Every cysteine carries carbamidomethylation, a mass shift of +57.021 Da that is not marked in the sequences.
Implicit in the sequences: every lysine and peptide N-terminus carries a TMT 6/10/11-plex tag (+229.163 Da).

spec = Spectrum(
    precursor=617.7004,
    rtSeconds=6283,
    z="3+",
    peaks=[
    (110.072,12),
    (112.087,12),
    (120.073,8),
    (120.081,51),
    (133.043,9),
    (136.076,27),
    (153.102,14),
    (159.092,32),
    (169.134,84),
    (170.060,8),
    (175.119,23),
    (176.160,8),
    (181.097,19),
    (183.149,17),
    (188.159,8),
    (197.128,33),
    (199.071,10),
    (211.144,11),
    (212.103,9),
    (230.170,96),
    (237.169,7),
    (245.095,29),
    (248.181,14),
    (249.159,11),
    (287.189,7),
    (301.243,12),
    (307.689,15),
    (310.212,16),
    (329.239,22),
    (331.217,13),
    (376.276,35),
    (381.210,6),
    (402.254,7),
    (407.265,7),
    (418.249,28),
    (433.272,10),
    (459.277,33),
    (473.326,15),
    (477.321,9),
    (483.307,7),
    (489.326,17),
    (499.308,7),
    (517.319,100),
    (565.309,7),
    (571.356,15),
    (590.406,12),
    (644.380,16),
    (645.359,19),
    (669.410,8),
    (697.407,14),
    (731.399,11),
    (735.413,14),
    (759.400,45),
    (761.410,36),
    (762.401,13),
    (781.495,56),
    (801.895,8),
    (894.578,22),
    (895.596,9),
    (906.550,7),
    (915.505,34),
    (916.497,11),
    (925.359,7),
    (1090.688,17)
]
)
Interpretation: TSVPM(+15.99)PVLPLPVLSR
ID confidence: 85%
Alternative assignments: none in contention
PTMs: oxidation on M5 | Molecular formula: C82[13C]4H148N19[15N]O22S | Calculated mass: 1850.0902 Da | Mass error: -5.9 ppm | Cleavages seen: 8 of 14 | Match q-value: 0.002 | Protein: Histidine-rich glycoprotein (FETUB, A0A8C0NY37) | Location: 19-33 | Observed mass: 1850.079 Da | Order taken from the database: P4-M5, P6-V7, P9-L10, P11-S14
Annotation: 175.119 (y1) | 571.356 (y5) | 781.495 (y7) | 894.578 (y8) | 1090.688 (y10) | 331.217 (b1) | 418.249 (b2) | 517.319 (b3) | 761.410 (b5) | 499.308 (b3-H2O) | 697.407 (b5-CH4SO) | 489.326 (a3) | 310.212 (int. PVL) | 407.265 (int. PVLP) | 112.087 (R-NH3 immonium) | 230.170 (cleaved tag)

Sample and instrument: This sample is of Canis lupus familiaris origin. Sample details: material: blood plasma. Digestion was done with trypsin. For these measurements the instrument was Q Exactive Plus.